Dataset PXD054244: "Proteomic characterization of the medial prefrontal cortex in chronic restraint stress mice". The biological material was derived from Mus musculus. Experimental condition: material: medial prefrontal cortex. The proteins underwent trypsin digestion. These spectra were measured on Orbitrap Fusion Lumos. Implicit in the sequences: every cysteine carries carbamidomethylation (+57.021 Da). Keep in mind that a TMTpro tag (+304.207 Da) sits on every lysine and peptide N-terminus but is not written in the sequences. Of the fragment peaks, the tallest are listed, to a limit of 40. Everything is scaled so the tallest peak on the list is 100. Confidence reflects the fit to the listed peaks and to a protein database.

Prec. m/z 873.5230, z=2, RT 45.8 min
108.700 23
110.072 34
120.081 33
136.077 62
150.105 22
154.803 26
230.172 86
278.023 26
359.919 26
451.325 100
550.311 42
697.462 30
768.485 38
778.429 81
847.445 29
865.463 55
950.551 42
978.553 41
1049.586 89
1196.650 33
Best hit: SASIDSLAFVK (confidence 99%)
Modified residues: only the fixed ones; Chemical formula: C67[13C]14H134N14[15N]4O23; Mass error: +5.4 ppm; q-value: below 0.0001; Protein: Carnitine O-acetyltransferase (Crat, P47934); Taxon: Mus musculus; Measured neutral mass: 1745.031 Da; Stretches of unproven order: S1-S3, I4-D5
Fragment matches: 451.325 [y1]; 1049.586 [b8]; 778.429 [b5]; 865.463 [b6]; 950.551 [a7]; 550.311 [b3]; 978.553 [b7]; 768.485 [y4]; 1196.650 [b9]; 120.081 [Imm-F]; 697.462 [y3]; 847.445 [b6-H2O]